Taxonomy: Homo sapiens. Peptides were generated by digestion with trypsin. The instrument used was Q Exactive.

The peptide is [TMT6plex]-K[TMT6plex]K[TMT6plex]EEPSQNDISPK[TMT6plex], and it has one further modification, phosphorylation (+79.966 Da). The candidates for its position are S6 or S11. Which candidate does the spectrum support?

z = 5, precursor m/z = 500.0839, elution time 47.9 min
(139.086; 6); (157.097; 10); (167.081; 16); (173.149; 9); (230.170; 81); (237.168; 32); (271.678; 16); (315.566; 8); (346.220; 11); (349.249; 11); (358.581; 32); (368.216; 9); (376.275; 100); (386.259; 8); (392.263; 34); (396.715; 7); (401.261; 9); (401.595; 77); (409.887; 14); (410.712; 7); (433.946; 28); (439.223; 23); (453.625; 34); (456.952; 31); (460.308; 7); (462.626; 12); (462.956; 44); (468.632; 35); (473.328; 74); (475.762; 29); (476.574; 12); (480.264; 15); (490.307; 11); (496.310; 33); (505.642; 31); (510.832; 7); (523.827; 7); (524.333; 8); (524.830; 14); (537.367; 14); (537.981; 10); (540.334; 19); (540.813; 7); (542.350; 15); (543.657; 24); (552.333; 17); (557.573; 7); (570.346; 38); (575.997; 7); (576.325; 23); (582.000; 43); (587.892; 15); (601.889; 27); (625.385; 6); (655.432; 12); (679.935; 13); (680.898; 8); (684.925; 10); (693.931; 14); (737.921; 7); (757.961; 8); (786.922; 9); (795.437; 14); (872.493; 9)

The modification is on S11: [TMT6plex]-K[TMT6plex]K[TMT6plex]EEPSQNDIS[Phospho]PK[TMT6plex]. b6(3+) at 462.956, b7(3+) at 505.642 and b9(3+) at 582.000 can be explained by S11 but not by S6.

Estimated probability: 0.99
Annotated peaks: 230.170 is whole tag, 237.168 is y2(2+), 271.678 is y3-H3PO4(2+), 315.566 is b2(3+), 358.581 is b3(3+), 376.275 is y1, 401.595 is b4(3+), 433.946 is b5(3+), 462.956 is b6(3+), 473.328 is y2, 505.642 is b7(3+), 537.367 is b3(2+), 542.350 is y3-H3PO4, 543.657 is b8(3+), 582.000 is b9(3+), 601.889 is b4(2+), 655.432 is y4-H3PO4, 684.925 is b6-H2O(2+), 693.931 is b6(2+), 757.961 is b7(2+), 872.493 is b9(2+)